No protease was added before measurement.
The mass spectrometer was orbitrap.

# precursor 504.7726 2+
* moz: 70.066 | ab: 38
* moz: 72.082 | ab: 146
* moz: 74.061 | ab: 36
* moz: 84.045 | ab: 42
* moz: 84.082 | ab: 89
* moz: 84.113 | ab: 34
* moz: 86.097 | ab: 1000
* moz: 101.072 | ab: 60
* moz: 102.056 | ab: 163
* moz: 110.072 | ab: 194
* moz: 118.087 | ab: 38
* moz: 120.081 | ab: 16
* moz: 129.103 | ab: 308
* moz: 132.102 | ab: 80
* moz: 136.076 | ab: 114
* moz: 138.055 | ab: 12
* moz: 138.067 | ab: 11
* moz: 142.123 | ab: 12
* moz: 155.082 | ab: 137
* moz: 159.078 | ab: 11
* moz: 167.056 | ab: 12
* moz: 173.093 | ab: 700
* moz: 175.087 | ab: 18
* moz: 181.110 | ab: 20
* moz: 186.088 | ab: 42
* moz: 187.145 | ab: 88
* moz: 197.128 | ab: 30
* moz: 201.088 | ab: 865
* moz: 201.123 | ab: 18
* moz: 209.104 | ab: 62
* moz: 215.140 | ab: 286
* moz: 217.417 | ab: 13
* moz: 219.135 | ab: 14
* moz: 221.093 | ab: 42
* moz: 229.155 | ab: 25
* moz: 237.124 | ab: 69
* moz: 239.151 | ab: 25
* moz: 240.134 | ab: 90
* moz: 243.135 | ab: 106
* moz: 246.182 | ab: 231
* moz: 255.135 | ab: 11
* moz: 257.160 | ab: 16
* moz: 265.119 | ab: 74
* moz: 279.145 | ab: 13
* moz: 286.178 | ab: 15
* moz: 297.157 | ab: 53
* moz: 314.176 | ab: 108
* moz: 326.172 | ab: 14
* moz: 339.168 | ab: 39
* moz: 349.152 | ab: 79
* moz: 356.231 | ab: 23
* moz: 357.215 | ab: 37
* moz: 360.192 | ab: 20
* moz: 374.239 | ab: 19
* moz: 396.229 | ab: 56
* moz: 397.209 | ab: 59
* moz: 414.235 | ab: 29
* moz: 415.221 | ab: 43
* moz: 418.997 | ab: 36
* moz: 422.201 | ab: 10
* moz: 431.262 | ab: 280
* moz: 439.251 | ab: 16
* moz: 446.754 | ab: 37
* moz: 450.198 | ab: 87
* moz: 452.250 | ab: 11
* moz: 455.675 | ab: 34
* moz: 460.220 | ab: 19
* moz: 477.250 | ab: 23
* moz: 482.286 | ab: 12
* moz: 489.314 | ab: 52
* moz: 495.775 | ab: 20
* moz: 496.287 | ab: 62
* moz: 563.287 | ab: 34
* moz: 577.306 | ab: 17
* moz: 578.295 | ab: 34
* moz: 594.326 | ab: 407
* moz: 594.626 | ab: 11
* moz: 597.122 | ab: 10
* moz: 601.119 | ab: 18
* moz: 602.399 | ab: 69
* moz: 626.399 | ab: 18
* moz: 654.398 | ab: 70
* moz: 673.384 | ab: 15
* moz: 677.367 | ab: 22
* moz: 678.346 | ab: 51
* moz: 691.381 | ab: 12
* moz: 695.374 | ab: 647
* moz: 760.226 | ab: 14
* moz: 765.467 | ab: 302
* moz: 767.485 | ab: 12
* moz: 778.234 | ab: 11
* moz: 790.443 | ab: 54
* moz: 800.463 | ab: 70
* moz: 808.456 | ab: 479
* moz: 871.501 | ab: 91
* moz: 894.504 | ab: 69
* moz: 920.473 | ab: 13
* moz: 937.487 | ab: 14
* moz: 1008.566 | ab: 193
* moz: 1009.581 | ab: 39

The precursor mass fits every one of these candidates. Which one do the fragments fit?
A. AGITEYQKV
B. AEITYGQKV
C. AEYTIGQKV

B
Count of matched b and y ions: 4 for A, 11 for B and 7 for C.

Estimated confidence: 99%
Fragment matches:
86.097  imm L/I
201.088  b2
173.093  a2
695.374  y6
808.456  y7
594.326  y5
215.140  internal IT
431.262  y4
246.182  y2
102.056  imm E
72.082  imm V
136.076  imm Y
314.176  b3
243.135  internal EI
84.082  imm K-NH3
187.145  internal IT-CO
450.198  internal TYGQ
349.152  internal YGQ
265.119  internal TY
237.124  internal TY-CO
101.072  imm Q
397.209  b4-H2O
790.443  y7-H2O
678.346  y6-NH3
415.221  b4
186.088  internal GQ
84.045  imm E-H2O
221.093  internal YG
118.087  y1
357.215  y3-NH3
74.061  imm T
197.128  internal IT-H2O
414.235  y4-NH3
229.155  y2-NH3
356.231  y3-H2O
477.250  internal YGQK
677.367  y6-H2O
495.775  precursor-H2O^2
374.239  y3
577.306  y5-NH3
257.160  internal QK
286.178  a3
937.487  y8
920.473  y8-NH3